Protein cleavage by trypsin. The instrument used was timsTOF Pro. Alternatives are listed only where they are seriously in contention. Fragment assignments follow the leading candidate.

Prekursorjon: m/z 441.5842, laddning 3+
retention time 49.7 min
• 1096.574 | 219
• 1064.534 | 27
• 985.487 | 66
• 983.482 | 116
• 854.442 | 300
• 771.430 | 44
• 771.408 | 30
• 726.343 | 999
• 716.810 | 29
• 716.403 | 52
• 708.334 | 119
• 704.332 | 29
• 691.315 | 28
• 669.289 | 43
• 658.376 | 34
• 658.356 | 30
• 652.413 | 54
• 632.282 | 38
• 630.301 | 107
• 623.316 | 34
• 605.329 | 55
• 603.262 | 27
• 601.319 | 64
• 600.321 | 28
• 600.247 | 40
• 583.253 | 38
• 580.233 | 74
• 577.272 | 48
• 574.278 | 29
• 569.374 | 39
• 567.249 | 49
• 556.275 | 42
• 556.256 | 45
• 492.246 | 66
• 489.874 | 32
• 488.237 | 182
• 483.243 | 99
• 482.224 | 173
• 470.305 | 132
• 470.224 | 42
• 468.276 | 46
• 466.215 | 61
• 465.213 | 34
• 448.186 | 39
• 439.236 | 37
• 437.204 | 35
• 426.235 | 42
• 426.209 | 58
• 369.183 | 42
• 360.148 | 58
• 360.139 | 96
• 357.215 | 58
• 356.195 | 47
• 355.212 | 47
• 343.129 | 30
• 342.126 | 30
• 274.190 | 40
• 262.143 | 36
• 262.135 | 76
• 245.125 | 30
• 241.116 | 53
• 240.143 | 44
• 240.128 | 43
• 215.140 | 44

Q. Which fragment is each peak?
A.
262.14 → y2+
465.21 → internal PFGY
482.22 → y4+
483.24 → y8-H2O++
492.25 → y8++
605.33 → y10++
708.33 → y6-H2O+
726.34 → y6+
854.44 → y7+
983.48 → y8+
1096.57 → y9+

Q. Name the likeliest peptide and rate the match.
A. IIIEKPFGYDK
Probability: 99%
Not ruled out: -

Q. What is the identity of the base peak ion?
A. The peak at m/z 726.343 is the ion y6+, which here means the last 6 residues (PFGYDK), charge 1+.

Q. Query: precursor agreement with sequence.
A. The error is +1.9 ppm, given a calculated m/z of 441.5833.

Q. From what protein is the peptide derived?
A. Glucose-6-phosphate 1-dehydrogenase (zwf, A0A1J7C3Z2), residues 152 to 162.

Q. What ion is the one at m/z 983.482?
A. The identity of the m/z 983.482 peak is y8+: the last 8 residues (EKPFGYDK), charge 1+.